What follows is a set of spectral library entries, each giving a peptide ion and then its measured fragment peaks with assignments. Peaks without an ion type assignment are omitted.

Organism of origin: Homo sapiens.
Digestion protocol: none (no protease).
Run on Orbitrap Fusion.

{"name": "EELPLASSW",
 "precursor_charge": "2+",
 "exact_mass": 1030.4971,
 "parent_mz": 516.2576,
 "x": [102.055, 159.092, 205.098, 231.098, 241.082, 259.093, 274.119, 282.182, 292.130, 354.167, 369.214, 372.177, 451.220, 469.231],
 "i": [127, 443, 999, 241, 234, 386, 73, 654, 572, 60, 205, 115, 57, 70],
 "ion": ["a1", "W immonium", "y1", "a2", "b2-H2O", "b2", "y2-H2O", "int PLA", "y2", "b3-H2O", "int PLAS", "b3", "b4-H2O", "b4"]}
ID confidence: near certain

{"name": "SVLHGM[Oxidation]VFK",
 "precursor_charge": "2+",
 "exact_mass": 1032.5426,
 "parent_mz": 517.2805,
 "x": [110.071, 120.081, 129.102, 130.086, 147.113, 159.113, 187.108, 223.156, 251.150, 294.181, 304.133, 308.170, 367.686, 392.233, 424.228, 494.273, 533.308, 577.312, 597.308, 641.310, 670.367, 734.369, 740.379, 783.450, 823.444, 847.452],
 "i": [379, 303, 530, 194, 240, 999, 360, 62, 147, 281, 73, 42, 455, 45, 51, 66, 602, 85, 446, 294, 945, 405, 173, 343, 63, 352],
 "ion": ["H immonium", "F immonium", "y1-H2O", "y1-NH3", "y1", "a2", "b2", "int LH-CO", "int LH", "y2", "int GM[Oxidation]V", "int LHG", "y6++", "y7-CH4SO++", "y7++", "b5", "y5-CH4SO", "b6-CH4SO", "y5", "b6", "y6-CH4SO", "y6", "b7", "y7-CH4SO", "b8-CH4SO", "y7"]}
ID confidence: near certain